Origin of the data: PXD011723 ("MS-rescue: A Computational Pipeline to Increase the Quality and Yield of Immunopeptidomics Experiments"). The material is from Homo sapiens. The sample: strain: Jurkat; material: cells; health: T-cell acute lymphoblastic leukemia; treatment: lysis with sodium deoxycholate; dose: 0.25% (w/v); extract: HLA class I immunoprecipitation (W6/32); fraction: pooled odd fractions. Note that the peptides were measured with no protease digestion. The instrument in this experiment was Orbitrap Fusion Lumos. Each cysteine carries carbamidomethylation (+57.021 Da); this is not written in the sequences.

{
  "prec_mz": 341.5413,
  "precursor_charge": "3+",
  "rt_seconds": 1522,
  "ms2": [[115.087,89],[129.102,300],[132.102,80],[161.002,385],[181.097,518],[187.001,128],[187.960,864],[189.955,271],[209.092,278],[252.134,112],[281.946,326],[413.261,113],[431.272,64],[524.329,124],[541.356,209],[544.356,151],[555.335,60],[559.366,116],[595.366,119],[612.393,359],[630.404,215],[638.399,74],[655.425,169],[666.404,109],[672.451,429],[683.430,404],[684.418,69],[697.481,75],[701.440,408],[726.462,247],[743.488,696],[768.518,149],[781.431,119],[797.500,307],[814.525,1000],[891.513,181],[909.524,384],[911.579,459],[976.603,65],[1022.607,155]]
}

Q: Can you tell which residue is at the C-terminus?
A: Leucine or isoleucine [L/I].

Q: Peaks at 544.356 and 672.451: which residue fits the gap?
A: The observed gap, 128.095, agrees with the residue mass of lysine (K), 128.095.

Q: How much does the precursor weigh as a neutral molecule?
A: The calculation (m/z − 1.00728) × 3 returns 1021.602 Da.

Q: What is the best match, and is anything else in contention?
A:
1. (pyro)-QPAAKRQKL (99%)

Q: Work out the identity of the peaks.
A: y7 at 814.53, y6 at 743.49, a2 at 181.10, y8 at 911.58, y5 at 672.45, y7-NH3 at 797.50, b2 at 209.09, y6-NH3 at 726.46, internal-KRQK at 541.36, b8 at 891.51, y5-NH3 at 655.43, precursor at 1022.61, y4 at 544.36, internal-PAAKR at 524.33, internal-KRQ at 413.26, a3 at 252.13, y1 at 132.10

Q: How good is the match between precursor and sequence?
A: The computed m/z is 341.5417; the error is therefore -1.2 ppm.

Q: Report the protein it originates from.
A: Metastasis-associated protein MTA2 (MTA2, O94776), residues 588 to 596.

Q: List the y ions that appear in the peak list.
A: y1, y4, y5, y6, y7 and y8.

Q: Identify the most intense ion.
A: m/z 814.525 is y7: the last 7 residues (AAKRQKL), charge 1+.